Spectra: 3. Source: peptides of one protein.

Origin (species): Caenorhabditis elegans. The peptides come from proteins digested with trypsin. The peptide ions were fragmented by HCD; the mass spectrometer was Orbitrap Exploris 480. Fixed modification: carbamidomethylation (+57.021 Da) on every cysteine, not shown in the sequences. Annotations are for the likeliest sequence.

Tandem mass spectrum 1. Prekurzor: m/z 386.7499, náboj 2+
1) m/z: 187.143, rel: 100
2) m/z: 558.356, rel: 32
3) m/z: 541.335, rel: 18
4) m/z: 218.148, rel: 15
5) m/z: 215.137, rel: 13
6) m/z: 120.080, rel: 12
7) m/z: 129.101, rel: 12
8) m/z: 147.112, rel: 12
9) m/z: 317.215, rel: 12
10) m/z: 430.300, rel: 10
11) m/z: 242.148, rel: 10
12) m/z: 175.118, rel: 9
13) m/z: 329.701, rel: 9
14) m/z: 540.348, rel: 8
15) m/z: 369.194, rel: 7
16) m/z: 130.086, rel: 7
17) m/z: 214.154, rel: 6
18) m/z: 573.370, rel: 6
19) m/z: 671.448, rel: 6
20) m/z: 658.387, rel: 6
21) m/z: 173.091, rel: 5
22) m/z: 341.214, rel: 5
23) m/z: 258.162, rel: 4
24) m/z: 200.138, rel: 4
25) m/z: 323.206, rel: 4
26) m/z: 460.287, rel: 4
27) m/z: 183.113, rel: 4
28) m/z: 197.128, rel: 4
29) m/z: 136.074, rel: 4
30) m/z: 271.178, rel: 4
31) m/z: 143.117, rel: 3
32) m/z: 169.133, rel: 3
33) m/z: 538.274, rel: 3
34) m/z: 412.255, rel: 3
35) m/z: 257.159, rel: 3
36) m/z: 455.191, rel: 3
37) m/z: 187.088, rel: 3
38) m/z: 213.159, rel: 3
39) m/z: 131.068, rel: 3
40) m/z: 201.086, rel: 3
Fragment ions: 147.112 y1+, 218.148 y2+, 317.215 y3+, 430.300 y4+, 558.356 y5+, 215.137 b2+, 129.101 y1-H2O+, 130.086 y1-NH3+, 200.138 y2-H2O+, 541.335 y5-NH3+, 197.128 b2-H2O+, 187.143 a2+, 213.159 int. IV, 214.154 int. LQ-CO, 242.148 int. LQ, 341.214 int. QIV, 412.255 int. QIVA
Potential peptides:
1. TLQIVAK - almost certain

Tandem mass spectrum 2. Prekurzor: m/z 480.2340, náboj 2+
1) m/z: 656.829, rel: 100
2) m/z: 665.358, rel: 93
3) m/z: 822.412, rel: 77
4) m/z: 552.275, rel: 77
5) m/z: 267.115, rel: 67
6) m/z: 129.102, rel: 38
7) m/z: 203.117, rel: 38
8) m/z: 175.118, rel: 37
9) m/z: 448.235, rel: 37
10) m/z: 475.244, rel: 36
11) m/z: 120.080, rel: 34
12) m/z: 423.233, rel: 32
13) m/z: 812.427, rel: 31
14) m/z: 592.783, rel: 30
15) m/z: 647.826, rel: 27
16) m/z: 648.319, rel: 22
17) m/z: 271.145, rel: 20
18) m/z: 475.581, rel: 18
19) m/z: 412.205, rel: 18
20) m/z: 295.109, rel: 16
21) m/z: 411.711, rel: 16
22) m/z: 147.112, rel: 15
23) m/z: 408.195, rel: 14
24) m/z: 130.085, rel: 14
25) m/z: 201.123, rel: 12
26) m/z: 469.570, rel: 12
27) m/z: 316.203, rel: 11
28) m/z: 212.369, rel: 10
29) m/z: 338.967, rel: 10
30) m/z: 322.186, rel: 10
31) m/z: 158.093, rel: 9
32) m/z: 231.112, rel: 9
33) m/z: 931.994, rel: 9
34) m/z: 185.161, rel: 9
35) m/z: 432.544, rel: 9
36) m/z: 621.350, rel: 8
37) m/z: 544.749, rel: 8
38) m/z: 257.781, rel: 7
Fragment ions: 175.118 y1+, 322.186 y2+, 423.233 y3+, 552.275 y4+, 665.358 y5+, 812.427 y6+, 295.109 b2+, 408.195 b3+, 158.093 y1-NH3+, 231.112 b2-CH4SO+, 267.115 a2+, 448.235 prec-CH4SO++, 120.080 imm F
Potential peptides:
1. M[Oxidation]FLETFR - almost certain

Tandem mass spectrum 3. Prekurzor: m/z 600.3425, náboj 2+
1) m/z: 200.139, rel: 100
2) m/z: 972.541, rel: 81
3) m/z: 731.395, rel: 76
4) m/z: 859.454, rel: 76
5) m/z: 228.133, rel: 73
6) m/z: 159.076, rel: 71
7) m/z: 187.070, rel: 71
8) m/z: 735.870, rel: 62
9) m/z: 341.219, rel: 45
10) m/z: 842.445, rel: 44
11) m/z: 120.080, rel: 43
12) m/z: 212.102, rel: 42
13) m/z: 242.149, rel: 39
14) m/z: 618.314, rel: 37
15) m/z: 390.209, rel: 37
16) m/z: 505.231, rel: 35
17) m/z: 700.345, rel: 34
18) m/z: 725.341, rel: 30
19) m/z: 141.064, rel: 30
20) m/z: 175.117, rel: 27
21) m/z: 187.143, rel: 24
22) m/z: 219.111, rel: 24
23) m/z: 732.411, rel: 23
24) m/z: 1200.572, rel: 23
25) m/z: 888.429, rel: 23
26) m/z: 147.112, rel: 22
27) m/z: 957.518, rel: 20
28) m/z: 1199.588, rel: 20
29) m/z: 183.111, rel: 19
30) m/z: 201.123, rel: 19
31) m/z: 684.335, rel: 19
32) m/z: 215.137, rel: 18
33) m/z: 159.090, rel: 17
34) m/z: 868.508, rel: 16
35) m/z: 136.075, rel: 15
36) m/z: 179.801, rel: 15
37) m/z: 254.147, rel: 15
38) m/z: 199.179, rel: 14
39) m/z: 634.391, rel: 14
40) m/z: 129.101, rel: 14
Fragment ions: 175.117 y1+, 390.209 y3+, 505.231 y4+, 618.314 y5+, 731.395 y6+, 859.454 y7+, 972.541 y8+, 228.133 b2+, 341.219 b3+, 200.139 a2+, 242.149 int. LQ
Potential peptides:
1. NLLQLLDTNR - almost certain

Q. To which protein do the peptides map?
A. Golgi-specific brefeldin A-resistance guanine nucleotide exchange factor 1 homolog (gbf-1, G5EGS5).